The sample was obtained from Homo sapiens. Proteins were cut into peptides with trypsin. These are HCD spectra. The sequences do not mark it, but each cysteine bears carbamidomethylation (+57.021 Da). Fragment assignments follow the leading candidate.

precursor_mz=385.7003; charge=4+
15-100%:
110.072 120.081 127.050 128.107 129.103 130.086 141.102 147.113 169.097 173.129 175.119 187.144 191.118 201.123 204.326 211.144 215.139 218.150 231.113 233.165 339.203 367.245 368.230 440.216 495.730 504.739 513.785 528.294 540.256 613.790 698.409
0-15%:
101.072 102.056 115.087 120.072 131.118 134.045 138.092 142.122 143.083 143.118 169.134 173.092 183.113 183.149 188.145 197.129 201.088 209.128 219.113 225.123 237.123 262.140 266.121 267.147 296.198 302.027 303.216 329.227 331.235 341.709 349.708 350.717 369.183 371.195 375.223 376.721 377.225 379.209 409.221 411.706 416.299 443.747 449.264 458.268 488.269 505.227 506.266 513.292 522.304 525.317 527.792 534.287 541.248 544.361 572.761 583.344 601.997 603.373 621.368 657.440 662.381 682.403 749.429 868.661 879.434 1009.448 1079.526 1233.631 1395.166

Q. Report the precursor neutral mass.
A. Neutral mass = 4 × (m/z − 1.00728) = 1538.772 Da.

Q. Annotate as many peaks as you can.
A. 147.113: y1; 218.150: y2; 331.235: y3; 525.317: y5; 662.381: y6; 411.706: y7²⁺; 879.434: y8; 440.216: y8²⁺; 504.739: y9²⁺; 540.256: y10²⁺; 613.790: y11²⁺; 201.123: b2; 129.103: y1-H2O; 130.086: y1-NH3; 495.730: y9-H2O²⁺; 183.113: b2-H2O; 296.198: b3-H2O; 173.129: a2; 379.209: GHLA internal; 102.056: imm E; 110.072: imm H; 120.081: imm F

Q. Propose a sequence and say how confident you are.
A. VTIFAEGCHGHLAK - 0.99

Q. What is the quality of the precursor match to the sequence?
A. Since the calculated m/z is 385.6989, the error works out to +3.7 ppm.

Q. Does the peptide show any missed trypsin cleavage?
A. Count: 0.

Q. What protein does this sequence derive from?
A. Electron transfer flavoprotein-ubiquinone oxidoreductase, mitochondrial (ETFDH, Q16134), residues 241 to 254.